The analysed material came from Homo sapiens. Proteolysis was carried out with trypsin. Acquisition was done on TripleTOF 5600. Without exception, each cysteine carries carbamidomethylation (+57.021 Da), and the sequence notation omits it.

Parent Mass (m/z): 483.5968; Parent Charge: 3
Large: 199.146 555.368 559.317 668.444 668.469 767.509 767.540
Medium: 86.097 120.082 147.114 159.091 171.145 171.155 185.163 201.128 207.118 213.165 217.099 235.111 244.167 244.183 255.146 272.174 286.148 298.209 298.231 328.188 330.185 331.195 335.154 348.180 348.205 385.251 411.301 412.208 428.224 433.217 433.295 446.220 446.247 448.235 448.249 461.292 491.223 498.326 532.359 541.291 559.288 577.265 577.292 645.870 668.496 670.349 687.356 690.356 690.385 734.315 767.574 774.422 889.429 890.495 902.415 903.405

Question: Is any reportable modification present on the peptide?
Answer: No, none to report.

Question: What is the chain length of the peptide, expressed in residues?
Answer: Residues: 13.

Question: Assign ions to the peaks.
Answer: L/I immonium at 86.097, F immonium at 120.082, y(1) at 147.114, b(2)-H2O at 217.099, b(2) at 235.111, y(2) at 244.167, internal LVD at 328.188, b(3)-H2O at 330.185, y(3) at 331.195, y(4) at 446.220, y(5)-H2O at 541.291, y(5) at 559.317, y(6)-NH3 at 670.349, y(6) at 687.356, y(8) at 889.429

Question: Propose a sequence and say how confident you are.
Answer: FSLLVDSQLDSPK
Match probability: 0.99

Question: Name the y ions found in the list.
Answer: y1, y2, y3, y4, y5, y6 and y8.